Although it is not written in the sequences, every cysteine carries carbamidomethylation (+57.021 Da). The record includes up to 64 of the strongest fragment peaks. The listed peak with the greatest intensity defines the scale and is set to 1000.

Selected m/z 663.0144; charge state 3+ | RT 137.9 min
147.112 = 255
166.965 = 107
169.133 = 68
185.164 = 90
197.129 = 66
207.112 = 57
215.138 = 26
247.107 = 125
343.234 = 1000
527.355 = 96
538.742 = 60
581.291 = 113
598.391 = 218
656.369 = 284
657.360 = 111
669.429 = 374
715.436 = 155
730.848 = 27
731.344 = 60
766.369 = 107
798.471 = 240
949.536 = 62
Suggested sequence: Q[Ammonia-loss]YADKTKEELEAAAIPVK - less likely
Precursor neutral mass: 1986.021 Da
Peak annotations:
147.112	y1
169.133	int(PV-CO)
197.129	int(PV)
247.107	a2
343.234	y3
527.355	y5
598.391	y6
669.429	y7
730.848	b13²⁺
766.369	b14²⁺
798.471	y8

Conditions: Sampled organism(s): Pseudomonas putida KT2440. Sample details: strain: PaW85 (KT2440 isogenic); material: whole cells; genotype: truA deletion; medium: M9 glucose + casamino acids; time: mid-log phase. Enzymatic digestion was performed using trypsin. For these measurements the instrument was LTQ Orbitrap XL.